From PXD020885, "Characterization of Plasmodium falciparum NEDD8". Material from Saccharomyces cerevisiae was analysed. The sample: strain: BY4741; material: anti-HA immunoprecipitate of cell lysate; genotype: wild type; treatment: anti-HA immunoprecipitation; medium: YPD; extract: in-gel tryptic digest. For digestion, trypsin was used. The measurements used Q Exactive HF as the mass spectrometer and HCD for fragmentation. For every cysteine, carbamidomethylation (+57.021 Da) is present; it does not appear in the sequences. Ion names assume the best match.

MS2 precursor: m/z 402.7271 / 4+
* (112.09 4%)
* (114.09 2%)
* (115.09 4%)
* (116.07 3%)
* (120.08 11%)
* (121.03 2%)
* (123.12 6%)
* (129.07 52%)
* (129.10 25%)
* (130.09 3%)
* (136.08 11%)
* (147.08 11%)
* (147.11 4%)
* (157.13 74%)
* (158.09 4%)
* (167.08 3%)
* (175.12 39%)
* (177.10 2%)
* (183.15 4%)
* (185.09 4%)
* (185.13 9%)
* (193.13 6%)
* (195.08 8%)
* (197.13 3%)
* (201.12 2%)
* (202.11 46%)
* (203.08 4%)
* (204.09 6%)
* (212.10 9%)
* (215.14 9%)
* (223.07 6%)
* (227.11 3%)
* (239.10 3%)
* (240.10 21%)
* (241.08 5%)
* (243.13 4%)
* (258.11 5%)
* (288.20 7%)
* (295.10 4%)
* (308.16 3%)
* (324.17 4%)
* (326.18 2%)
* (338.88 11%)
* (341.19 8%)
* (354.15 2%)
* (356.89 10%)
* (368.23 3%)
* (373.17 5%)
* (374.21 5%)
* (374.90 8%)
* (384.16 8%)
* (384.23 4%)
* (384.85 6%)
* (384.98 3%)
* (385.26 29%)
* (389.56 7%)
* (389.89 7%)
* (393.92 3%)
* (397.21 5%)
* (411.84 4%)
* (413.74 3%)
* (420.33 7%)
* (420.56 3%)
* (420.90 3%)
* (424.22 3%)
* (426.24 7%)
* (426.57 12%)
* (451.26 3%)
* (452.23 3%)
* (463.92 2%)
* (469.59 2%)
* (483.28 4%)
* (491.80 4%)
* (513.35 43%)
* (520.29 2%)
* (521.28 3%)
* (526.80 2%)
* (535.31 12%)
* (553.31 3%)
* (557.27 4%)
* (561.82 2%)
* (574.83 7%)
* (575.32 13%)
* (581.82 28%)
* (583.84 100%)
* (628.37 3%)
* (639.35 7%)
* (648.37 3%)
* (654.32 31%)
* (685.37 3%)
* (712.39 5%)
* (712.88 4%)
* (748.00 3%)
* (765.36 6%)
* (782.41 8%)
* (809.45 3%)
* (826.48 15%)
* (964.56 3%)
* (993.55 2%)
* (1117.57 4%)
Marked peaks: 175.12 -> y1 +R, 288.20 -> y2 +L, 385.26 -> y3 +P, 193.13 -> y3++, 513.35 -> y4 +K, 628.37 -> y5 +D, 826.48 -> y7 +PT, 413.74 -> y7++, 491.80 -> y8++ +R, 535.31 -> y9++ +S, 583.84 -> y10++ +P, 389.56 -> y10+++, 712.39 -> y12++ +EQ, 185.13 -> b2 +AI, 782.41 -> b7, 158.09 -> y1-NH3, 368.23 -> y3-NH3, 809.45 -> y7-NH3, 964.56 -> y8-H2O, 483.28 -> y8-NH3++, 526.80 -> y9-NH3++, 574.83 -> y10-H2O++, 575.32 -> y10-NH3++, 639.35 -> y11-NH3++, 424.22 -> b4-H2O, 157.13 -> a2, 167.08 -> internal PS-H2O, 185.09 -> internal PS, 215.14 -> internal IE-CO, 240.10 -> internal EQ-H2O, 243.13 -> internal IE, 258.11 -> internal EQ, 341.19 -> internal PSR, 654.32 -> internal PSRPTD, 112.09 -> imm. R-NH3, 389.89 -> y10+++ 13C
Peptide call: AIEQPSRPTDKPLR (almost certain, 99%)
Modified residues: none | Mass error: +0.1 ppm | Source protein: Elongation factor 1-alpha (TEF1, P02994) | Organism: Saccharomyces cerevisiae | Order taken from the database: A1-I2, E3-Q4, P8-T9